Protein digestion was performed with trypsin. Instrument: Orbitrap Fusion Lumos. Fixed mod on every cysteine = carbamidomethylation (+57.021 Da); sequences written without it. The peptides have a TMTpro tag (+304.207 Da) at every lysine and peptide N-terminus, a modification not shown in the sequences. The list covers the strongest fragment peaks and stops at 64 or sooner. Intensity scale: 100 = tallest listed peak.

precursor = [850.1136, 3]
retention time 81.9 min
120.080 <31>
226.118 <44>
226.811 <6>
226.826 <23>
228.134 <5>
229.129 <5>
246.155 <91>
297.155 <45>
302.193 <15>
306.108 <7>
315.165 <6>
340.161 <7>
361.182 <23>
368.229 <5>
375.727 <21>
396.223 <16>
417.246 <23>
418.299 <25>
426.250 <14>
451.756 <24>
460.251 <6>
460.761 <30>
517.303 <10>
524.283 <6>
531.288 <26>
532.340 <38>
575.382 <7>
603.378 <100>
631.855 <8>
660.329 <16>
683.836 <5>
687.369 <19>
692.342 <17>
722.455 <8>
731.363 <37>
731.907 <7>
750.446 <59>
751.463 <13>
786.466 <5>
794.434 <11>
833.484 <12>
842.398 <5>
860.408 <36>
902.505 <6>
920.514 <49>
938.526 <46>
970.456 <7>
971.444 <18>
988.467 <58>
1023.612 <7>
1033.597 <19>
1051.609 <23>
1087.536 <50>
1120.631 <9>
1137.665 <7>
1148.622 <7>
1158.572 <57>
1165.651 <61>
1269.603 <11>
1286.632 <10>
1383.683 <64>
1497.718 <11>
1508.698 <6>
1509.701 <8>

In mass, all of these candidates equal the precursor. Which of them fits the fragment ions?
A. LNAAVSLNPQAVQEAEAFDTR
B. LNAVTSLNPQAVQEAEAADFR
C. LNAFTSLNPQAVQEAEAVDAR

The answer is LNAFTSLNPQAVQEAEAVDAR, option C.

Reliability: confident, 99%
What each peak is: {"y2": 246.155, "y3": 361.182, "y4": 460.251, "y5": 531.288, "y6": 660.329, "y7": 731.363, "y8": 860.408, "y9": 988.467, "y10": 1087.536, "y11": 1158.572, "y12": 1286.632, "y13": 1383.683, "y13^2+": 692.342, "y14": 1497.718, "b1": 418.299, "b2": 532.340, "b3": 603.378, "b4": 750.446, "b6": 938.526, "b7": 1051.609, "b8": 1165.651, "y2-NH3": 229.129, "y8-H2O": 842.398, "y9-H2O": 970.456, "y9-NH3": 971.444, "y12-NH3": 1269.603, "y13-NH3^2+": 683.836, "b5-H2O": 833.484, "b6-H2O": 920.514, "b7-H2O": 1033.597, "b8-NH3": 1148.622, "a3": 575.382, "a4": 722.455, "a7": 1023.612, "int PQ": 226.118, "int LN": 228.134, "int PQA": 297.155, "int SLN": 315.165, "int NPQ": 340.161, "int PQAV": 396.223, "int PQAVQ": 524.283, "immonium F": 120.080}